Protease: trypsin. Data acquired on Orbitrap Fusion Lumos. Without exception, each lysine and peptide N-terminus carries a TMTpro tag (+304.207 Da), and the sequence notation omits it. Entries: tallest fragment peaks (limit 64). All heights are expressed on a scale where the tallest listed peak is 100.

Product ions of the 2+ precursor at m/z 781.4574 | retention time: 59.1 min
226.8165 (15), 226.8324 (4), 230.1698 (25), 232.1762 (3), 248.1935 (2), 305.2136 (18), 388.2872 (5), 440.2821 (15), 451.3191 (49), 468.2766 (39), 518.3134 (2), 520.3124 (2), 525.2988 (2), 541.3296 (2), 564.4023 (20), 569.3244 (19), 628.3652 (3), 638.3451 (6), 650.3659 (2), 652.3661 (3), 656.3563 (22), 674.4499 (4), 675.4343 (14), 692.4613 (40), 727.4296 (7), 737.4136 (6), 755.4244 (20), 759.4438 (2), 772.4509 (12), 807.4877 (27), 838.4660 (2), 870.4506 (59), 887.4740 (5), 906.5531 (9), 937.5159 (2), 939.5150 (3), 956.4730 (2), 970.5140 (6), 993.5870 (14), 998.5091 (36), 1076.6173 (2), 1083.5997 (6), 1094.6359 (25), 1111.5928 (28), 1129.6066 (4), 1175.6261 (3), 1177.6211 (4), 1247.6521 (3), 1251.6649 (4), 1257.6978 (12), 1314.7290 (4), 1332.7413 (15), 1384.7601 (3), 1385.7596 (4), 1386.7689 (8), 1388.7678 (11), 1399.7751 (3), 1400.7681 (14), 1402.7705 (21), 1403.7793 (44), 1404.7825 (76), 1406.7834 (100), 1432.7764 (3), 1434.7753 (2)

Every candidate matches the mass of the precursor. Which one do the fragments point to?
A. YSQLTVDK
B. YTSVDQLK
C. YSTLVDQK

(B)
Per candidate, the matched b and y ions number 5 for A, 14 for B and 6 for C.

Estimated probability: 0.99
Peak identities: 305.2136 tag ion, 440.2821 a1, 451.3191 y1, 468.2766 b1, 541.3296 a2, 564.4023 y2, 569.3244 b2, 628.3652 a3, 638.3451 b3-H2O, 656.3563 b3, 674.4499 y3-H2O, 675.4343 y3-NH3, 692.4613 y3, 727.4296 a4, 737.4136 b4-H2O, 755.4244 b4, 772.4509 parent-H2O++, 807.4877 y4, 870.4506 b5, 906.5531 y5, 970.5140 a6, 993.5870 y6, 998.5091 b6, 1076.6173 y7-H2O, 1083.5997 a7, 1094.6359 y7, 1111.5928 b7